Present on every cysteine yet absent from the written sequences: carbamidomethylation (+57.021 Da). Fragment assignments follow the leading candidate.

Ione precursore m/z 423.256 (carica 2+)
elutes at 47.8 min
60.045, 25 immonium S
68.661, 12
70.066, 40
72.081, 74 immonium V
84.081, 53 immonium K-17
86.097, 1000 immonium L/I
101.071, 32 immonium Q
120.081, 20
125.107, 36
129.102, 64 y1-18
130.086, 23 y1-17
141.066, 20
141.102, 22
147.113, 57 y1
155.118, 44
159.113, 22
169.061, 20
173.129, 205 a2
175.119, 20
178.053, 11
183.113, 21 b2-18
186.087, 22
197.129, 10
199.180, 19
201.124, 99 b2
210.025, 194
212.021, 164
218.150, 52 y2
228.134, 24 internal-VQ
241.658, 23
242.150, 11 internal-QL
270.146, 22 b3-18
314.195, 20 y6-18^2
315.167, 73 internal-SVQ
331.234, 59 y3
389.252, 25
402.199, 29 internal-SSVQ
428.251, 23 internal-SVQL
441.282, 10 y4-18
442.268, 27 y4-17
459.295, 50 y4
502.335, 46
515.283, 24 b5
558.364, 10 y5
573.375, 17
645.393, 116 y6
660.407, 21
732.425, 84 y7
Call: LSSVQLAK
Conf.: 0.90
Molecular formula: C37H68N10O12
Theoretical neutral mass: 844.5018 Da
Intensity explained: 74%
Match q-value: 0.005
Residues the ladder does not order: none

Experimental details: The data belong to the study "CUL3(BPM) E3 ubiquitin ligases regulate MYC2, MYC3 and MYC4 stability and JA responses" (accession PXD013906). Biological source: Arabidopsis thaliana. Seedlings ground in liquid nitrogen, lysed in Tris/NaCl/Triton buffer; GFP-BPM6 complexes immunoprecipitated with anti-GFP µMACS microbeads (anti-HA beads as negative control), eluted in SDS buffer; LC-MS/MS on Q Exactive. Sample details: material: seedlings; genotype: 35S:GFP-BPM6 overexpression; extract: co-immunoprecipitation. Enzymatic digestion was performed using trypsin. Mass spectrometer used: Q Exactive.